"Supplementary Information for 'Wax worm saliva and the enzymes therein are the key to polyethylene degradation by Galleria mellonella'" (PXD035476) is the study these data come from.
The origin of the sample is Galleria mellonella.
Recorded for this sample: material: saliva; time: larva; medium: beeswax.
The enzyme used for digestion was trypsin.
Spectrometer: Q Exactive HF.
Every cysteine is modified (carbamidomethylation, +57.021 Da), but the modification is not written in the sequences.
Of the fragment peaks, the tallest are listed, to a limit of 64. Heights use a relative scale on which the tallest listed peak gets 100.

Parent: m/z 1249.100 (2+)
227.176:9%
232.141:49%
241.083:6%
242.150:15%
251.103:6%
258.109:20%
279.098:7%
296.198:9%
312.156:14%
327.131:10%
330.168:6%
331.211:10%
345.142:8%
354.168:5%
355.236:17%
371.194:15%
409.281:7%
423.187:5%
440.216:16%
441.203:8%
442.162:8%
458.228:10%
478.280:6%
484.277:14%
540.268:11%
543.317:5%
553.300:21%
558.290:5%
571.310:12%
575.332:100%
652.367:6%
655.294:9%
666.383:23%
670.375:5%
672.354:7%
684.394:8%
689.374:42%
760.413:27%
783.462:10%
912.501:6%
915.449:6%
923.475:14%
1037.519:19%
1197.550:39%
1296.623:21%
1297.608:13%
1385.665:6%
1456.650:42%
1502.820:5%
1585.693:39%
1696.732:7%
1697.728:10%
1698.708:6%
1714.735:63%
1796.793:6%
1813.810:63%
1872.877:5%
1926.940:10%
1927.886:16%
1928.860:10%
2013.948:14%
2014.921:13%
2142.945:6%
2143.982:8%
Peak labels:
  575.332 y(5)
  1714.735 y(14)
  1813.810 y(15)
  232.141 y(2)
  1456.650 y(12)
  689.374 y(6)
  1197.550 y(10)
  1585.693 y(13)
  760.413 y(7)
  666.383 b(6)-H2O
  553.300 b(5)-H2O
  1296.623 y(11)
  258.109 int QE
  1037.519 y(9)
  355.236 b(3)
  371.194 int LQE
  242.150 int LQ
  484.277 b(4)
  923.475 y(8)
  312.156 int ESI-H2O
  571.310 b(5)
  327.131 int QES-H2O
  1697.728 y(14)-H2O isotope
  331.211 y(3)
  458.228 int LQES
  783.462 b(7)
  227.176 b(2)
  345.142 int QES
  684.394 b(6)
  1696.732 y(14)-H2O
  672.354 y(6)-NH3
  2142.945 y(18)
  330.168 int ESI
  478.280 y(4)
  1796.793 y(15)-NH3
  912.501 b(8)
  543.317 a(5)
ID: ILQESIVEECVCNYANPFVGR
Reliability: 0.99
Modifications: only the fixed ones
Elemental formula: C108H169N29O35S2
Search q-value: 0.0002
Measured neutral mass: 2496.185 Da
Residues whose order the peaks leave open: G20-R21